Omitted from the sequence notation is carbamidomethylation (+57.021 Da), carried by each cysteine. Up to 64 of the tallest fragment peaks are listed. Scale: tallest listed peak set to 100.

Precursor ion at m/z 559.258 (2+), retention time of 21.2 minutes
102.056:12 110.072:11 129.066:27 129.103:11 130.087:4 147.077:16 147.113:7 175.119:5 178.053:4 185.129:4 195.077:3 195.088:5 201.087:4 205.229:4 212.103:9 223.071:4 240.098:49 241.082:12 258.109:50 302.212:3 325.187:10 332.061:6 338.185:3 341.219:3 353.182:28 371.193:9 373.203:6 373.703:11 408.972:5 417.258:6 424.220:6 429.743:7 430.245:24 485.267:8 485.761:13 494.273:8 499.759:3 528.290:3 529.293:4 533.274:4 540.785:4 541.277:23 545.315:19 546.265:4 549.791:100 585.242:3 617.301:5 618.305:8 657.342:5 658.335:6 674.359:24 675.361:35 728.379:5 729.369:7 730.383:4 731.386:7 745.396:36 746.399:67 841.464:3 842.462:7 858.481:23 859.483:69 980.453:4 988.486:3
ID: HGQDFPGTMK
ID confidence: 90%
Calculated mass: 1116.5022 Da | Share of listed intensity explained: 6% | Bond coverage: 4 of 9 | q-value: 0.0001 | Source protein: Proto-oncogene vav (VAV1, P15498) | Organism: Homo sapiens | Stretches of unproven order: Q3-F5, P6-M9
Peaks accounted for:
129.103	y1-18
110.072	imm. H
147.113	y1
195.088	b2
130.087	y1-17
533.274	y5
980.453	y9
585.242	b5

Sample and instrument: organism=Homo sapiens. The enzyme used for digestion was trypsin. Ions fragmented via HCD.